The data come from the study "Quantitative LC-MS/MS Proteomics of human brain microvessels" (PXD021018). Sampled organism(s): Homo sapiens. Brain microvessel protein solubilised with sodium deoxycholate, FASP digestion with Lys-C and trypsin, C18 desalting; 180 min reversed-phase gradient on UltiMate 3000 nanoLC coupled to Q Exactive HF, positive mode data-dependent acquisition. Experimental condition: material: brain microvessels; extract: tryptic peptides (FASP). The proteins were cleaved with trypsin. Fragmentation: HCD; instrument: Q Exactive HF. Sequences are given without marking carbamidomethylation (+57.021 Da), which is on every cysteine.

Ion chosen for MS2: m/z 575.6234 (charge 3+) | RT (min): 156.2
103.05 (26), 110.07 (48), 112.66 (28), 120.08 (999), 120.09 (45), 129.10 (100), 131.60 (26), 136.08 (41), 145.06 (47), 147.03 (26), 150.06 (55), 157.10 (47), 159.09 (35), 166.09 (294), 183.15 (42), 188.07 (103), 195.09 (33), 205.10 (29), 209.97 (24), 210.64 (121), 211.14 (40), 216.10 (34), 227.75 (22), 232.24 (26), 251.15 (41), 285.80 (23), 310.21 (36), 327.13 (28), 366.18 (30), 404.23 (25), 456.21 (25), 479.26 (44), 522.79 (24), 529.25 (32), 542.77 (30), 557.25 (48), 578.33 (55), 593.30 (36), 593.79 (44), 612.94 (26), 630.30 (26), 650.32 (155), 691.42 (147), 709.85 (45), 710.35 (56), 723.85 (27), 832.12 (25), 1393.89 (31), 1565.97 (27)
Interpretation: SGAFGHLFRPDNFIF
Probability: 99%
PTMs: none; Calculated monoisotopic mass: 1723.8471 Da; Share of listed intensity explained: 56%; Backbone bonds with an ion: 7 of 14; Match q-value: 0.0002; Source protein: Tubulin beta-3 chain (TUBB3, Q13509); Residues: 78-92; Organism: Homo sapiens; Observed mass: 1723.848 Da; Specificity: one end was not made by the enzyme; Stretches of unproven order: S1-G2, F4-H6, L7-D11
Peak assignments:
imm F 120.08
y1 166.09
b12 2+ 650.32
b6 557.25
imm H 110.07
b2 145.06
b11 2+ isotope 593.79
int HL 251.15
b11 2+ 593.30
b3 216.10
int GH 195.09
a6 529.25
int FG 205.10
int PDN 327.13
b13 2+ 723.85